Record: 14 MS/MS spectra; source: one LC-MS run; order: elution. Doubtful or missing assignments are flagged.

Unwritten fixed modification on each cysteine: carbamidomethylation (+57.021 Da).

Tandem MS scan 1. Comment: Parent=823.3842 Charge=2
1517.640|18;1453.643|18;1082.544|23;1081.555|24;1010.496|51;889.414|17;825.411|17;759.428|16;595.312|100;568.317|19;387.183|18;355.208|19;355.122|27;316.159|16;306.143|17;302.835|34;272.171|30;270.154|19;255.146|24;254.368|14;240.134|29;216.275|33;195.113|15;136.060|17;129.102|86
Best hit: KEENAGQQENVM[Oxidation]PR (0.90)
Identified fragments: 272.17 y2, 889.41 y7, 1517.64 y13, 387.18 b3, 255.15 y2-NH3, 355.21 y3-CH4SO, 568.32 y5-CH4SO, 1010.50 y9-CH4SO, 240.13 b2-H2O, 1453.64 b13-H2O

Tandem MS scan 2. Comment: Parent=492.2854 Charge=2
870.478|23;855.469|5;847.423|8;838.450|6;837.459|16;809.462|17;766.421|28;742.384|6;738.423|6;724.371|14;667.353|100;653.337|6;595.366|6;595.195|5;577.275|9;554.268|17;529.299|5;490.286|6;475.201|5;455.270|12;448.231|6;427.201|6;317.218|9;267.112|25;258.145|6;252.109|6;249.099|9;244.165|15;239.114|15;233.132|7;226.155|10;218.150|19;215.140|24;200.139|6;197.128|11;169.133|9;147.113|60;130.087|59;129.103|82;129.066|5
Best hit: IGQRPDVAK (0.99)
Identified fragments: 147.11 y1, 218.15 y2, 317.22 y3, 529.30 y5, 870.48 y8, 455.27 b4, 667.35 b6, 766.42 b7, 837.46 b8, 129.10 y1-H2O, 130.09 y1-NH3, 200.14 y2-H2O, 738.42 a7, 809.46 a8

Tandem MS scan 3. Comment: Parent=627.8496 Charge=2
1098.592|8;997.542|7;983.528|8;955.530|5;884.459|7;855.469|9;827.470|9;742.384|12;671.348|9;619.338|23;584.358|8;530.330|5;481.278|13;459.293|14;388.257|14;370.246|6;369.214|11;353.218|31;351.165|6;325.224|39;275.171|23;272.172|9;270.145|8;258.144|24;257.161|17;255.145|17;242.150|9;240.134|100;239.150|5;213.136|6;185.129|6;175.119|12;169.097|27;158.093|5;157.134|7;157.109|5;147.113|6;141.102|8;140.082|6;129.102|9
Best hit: RTLGNEAIQPR (0.99)
Identified fragments: 175.12 y1, 272.17 y2, 884.46 y8, 997.54 y9, 1098.59 y10, 671.35 b6, 742.38 b7, 855.47 b8, 983.53 b9, 157.11 y1-H2O, 158.09 y1-NH3, 255.15 y2-NH3, 827.47 a8, 955.53 a9, 619.34 p-NH3^2+

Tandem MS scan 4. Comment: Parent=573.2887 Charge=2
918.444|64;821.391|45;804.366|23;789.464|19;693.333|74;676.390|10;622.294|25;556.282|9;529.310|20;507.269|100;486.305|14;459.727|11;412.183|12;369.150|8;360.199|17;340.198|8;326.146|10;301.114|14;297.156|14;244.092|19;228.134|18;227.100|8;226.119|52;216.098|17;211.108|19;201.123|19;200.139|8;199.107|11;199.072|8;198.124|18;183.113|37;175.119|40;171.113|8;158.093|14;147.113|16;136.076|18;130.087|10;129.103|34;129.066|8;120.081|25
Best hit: LNPQADFGQR (0.99)
Identified fragments: 175.12 y1, 360.20 y3, 507.27 y4, 622.29 y5, 693.33 y6, 821.39 y7, 918.44 y8, 459.73 y8^2+, 228.13 b2, 158.09 y1-NH3, 804.37 y7-NH3, 211.11 b2-NH3, 200.14 a2, 198.12 internal-PQ-CO, 226.12 internal-PQ, 297.16 internal-PQA, 412.18 internal-PQAD, 120.08 immonium F

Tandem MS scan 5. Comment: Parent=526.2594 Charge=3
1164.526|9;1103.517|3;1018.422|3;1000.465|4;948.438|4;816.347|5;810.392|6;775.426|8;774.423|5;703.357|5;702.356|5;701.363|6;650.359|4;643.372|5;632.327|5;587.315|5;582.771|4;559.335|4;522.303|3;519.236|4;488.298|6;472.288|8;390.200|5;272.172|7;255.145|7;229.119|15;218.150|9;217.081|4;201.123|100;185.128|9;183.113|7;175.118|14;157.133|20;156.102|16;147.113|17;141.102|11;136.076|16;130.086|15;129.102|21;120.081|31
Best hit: DIALSEAERENMAK (0.90)
Identified fragments: 147.11 y1, 218.15 y2, 1164.53 y10, 582.77 y10^2+, 229.12 b2, 129.10 y1-H2O, 130.09 y1-NH3, 201.12 a2
Likely also present: RFIAATNVNDTVPR [z=3] - 175.12 y1, 272.17 y2, 472.29 y4, 488.30 b4, 559.34 b5, 587.32 y5, 774.42 b7

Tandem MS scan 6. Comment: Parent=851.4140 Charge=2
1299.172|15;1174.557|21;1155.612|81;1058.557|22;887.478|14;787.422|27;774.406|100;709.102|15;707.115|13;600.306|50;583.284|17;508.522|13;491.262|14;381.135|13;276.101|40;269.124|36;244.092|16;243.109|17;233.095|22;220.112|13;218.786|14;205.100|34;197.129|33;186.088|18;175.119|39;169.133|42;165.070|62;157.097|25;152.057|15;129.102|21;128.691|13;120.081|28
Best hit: TMANEPGNLPSVTGASR (0.90)
Identified fragments: 175.12 y1, 491.26 y5, 774.41 y8, 1058.56 y11, 1155.61 y12, 233.10 b2, 205.10 a2, 269.12 internal-PGN

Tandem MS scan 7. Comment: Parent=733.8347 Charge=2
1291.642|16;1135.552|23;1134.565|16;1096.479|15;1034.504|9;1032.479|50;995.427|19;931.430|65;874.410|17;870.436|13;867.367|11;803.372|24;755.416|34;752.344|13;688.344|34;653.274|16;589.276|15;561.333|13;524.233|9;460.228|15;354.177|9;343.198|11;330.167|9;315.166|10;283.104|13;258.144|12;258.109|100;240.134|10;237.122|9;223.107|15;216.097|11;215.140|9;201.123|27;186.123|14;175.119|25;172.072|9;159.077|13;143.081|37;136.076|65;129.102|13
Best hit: AADLTGADVEAM[Oxidation]MR (0.50); else AADLTGADVEAMM[Oxidation]R (0.50)
The peaks do not settle the modification site.
Identified fragments for the first candidate: 175.12 y1, 524.23 y4, 653.27 y5, 752.34 y6, 867.37 y7, 995.43 y9, 1096.48 y10, 143.08 b2, 258.11 b3, 589.28 y5-CH4SO, 688.34 y6-CH4SO, 803.37 y7-CH4SO, 874.41 y8-CH4SO, 931.43 y9-CH4SO, 1032.48 y10-CH4SO, 330.17 internal-DLT, 343.20 internal-LTGA

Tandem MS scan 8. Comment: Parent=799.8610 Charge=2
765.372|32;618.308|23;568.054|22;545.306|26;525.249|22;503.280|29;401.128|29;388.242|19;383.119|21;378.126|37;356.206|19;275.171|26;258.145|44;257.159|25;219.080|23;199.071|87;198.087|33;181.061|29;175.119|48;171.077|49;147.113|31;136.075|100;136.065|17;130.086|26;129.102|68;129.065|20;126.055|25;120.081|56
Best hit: QSDSESSLFDDIQK (0.90)
Identified fragments: 147.11 y1, 275.17 y2, 503.28 y4, 618.31 y5, 765.37 y6, 129.10 y1-H2O, 130.09 y1-NH3, 257.16 y2-H2O, 258.15 y2-NH3, 198.09 b2-H2O, 199.07 b2-NH3, 401.13 b4-NH3, 378.13 internal-FDD, 120.08 immonium F

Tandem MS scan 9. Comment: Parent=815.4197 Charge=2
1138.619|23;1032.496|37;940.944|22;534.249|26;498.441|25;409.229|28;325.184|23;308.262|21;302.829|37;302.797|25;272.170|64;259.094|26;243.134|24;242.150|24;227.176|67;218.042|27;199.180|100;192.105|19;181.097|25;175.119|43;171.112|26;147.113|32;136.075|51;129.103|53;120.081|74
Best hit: LLEELGALQEGTDNK (0.90)
Identified fragments: 147.11 y1, 534.25 y5, 1032.50 y10, 227.18 b2, 129.10 y1-H2O, 199.18 a2, 242.15 internal-LGA

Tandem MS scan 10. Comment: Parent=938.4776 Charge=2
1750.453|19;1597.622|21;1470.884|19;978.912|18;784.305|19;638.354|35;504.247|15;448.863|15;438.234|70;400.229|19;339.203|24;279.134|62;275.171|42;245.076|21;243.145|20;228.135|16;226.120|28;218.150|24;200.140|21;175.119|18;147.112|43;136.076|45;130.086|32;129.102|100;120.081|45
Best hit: KNIDEYTQFVSIYGAK (0.90)
Identified fragments: 147.11 y1, 218.15 y2, 275.17 y3, 438.23 y4, 638.35 y6, 243.15 b2, 129.10 y1-H2O, 130.09 y1-NH3, 200.14 y2-H2O, 226.12 b2-NH3, 339.20 b3-NH3, 228.14 internal-NI, 245.08 internal-DE, 120.08 immonium F, 136.08 immonium Y

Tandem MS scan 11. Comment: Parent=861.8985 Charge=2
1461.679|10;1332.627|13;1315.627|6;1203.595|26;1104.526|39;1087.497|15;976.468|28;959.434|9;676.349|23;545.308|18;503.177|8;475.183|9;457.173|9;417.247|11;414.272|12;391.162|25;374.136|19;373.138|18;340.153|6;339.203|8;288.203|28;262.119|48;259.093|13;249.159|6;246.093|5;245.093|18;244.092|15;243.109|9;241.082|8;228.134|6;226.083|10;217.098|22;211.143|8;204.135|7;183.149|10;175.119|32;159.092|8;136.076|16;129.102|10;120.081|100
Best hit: FNEEVQNWMQELR (0.99)
Identified fragments: 175.12 y1, 288.20 y2, 417.25 y3, 545.31 y4, 676.35 y5, 976.47 y7, 1104.53 y8, 1203.60 y9, 1332.63 y10, 1461.68 y11, 262.12 b2, 391.16 b3, 959.43 y7-NH3, 1087.50 y8-NH3, 245.09 b2-NH3, 374.14 b3-NH3, 503.18 b4-NH3, 226.08 internal-NE-H2O, 228.13 internal-VQ, 241.08 internal-EE-H2O, 243.11 internal-QN, 244.09 internal-NE, 259.09 internal-EE, 373.14 internal-NEE, 120.08 immonium F, 159.09 immonium W

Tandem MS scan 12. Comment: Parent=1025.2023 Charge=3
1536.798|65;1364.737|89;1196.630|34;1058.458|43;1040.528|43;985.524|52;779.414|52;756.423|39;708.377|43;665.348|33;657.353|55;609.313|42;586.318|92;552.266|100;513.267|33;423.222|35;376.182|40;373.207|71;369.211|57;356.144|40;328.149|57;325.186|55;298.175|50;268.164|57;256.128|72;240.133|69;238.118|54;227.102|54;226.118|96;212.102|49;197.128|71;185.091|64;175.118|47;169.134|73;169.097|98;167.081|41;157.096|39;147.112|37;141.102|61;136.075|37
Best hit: SPLSGASTNAGDIAPSALVPNIHFVAPINDK (0.90)
Identified fragments: 147.11 y1, 376.18 y3, 586.32 y5, 657.35 y6, 756.42 y7, 1364.74 y12, 185.09 b2, 298.18 b3, 513.27 b6, 167.08 b2-H2O, 157.10 a2, 238.12 internal-APS-H2O, 256.13 internal-APS, 268.16 internal-VAP, 325.19 internal-PNI, 369.21 internal-IAPS, 609.31 internal-PNIHF, 708.38 internal-PNIHFV

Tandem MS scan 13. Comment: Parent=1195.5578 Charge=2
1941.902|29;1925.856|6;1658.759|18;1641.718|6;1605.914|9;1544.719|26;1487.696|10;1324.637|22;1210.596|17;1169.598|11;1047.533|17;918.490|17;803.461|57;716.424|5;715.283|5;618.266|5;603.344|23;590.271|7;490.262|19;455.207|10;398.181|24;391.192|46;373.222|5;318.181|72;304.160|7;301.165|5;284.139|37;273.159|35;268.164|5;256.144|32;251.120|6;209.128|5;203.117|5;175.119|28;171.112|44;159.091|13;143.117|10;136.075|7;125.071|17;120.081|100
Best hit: VAFMPWNGYNYEDSILVSER (0.99)
Identified fragments: 175.12 y1, 304.16 y2, 391.19 y3, 490.26 y4, 603.34 y5, 716.42 y6, 803.46 y7, 918.49 y8, 1047.53 y9, 1210.60 y10, 1324.64 y11, 1487.70 y12, 1544.72 y13, 1658.76 y14, 1941.90 y16, 171.11 b2, 318.18 b3, 143.12 a2, 256.14 internal-PW-CO, 284.14 internal-PW, 398.18 internal-PWN, 618.27 internal-PWNGY, 120.08 immonium F, 136.08 immonium Y, 159.09 immonium W

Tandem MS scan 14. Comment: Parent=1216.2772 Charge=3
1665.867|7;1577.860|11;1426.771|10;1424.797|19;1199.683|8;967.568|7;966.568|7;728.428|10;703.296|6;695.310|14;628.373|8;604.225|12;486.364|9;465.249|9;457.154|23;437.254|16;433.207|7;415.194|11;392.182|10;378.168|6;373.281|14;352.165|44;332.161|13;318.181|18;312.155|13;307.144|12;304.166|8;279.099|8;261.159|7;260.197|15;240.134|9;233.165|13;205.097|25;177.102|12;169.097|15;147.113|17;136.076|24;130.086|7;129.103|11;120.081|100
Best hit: FGFIYDVLGFEPAYTFDSPGSHGNIVNSELLLK (0.90)
Identified fragments: 147.11 y1, 260.20 y2, 373.28 y3, 486.36 y4, 1577.86 y15, 205.10 b2, 352.17 b3, 465.25 b4, 129.10 y1-H2O, 130.09 y1-NH3, 177.10 a2, 437.25 a4, 169.10 internal-PA, 233.17 internal-FI-CO, 261.16 internal-FI, 279.10 internal-YD, 318.18 internal-GFI, 332.16 internal-PAY, 378.17 internal-YDV, 392.18 internal-IYD, 433.21 internal-PAYT, 120.08 immonium F, 136.08 immonium Y

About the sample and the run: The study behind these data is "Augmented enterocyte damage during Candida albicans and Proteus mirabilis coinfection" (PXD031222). The study covers Candida albicans and Proteus mirabilis HI4320. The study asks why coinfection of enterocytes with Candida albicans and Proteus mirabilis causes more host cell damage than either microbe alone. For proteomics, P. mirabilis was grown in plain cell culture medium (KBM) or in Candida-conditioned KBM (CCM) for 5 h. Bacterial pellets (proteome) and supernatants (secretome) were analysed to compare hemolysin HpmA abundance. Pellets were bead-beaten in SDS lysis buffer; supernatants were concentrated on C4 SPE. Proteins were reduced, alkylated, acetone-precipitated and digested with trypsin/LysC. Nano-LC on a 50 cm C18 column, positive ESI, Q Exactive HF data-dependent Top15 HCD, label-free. Sample details: strain: HI4320; medium: KBM cell culture medium; treatment: none (unconditioned medium); time: 5 h. enzyme=trypsin. Measurements were performed with Q Exactive HF as the instrument.